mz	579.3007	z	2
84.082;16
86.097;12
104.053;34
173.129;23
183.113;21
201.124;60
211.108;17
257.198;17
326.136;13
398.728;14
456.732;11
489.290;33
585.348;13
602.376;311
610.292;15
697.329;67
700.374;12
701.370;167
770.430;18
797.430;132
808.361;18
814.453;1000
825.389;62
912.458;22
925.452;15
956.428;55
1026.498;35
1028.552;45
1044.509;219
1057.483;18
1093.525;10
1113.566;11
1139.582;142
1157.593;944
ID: EVDPDGRRTL
Estimated probability: 0.99
Modified residues: none
Elemental formula: C47H80N16O18
Matched intensity: 74%
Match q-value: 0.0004
Source protein: Dynamin-1-like protein (DNM1L, O00429)
Protein's organism: Homo sapiens
Precursor neutral mass: 1156.587 Da
Stretches of unproven order: V2-D3, P4-D5, G6-R8
Marked peaks:
ion	m/z
y7	814.453
precursor	1157.593
y5	602.376
y7-NH3	797.430
a2	201.124
y9	1028.552
b9	1026.498
y8-NH3	912.458
b2-H2O	211.108
b8	925.452
y7-H2O(2+)	398.728
b3-H2O	326.136
y5-NH3	585.348
Imm-L/I	86.097
y6-NH3	700.374
y8-NH3(2+)	456.732

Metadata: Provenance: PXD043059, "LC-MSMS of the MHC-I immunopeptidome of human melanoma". Derived from Homo sapiens. Note that the peptides were measured with no protease digestion. The measurements were made on orbitrap.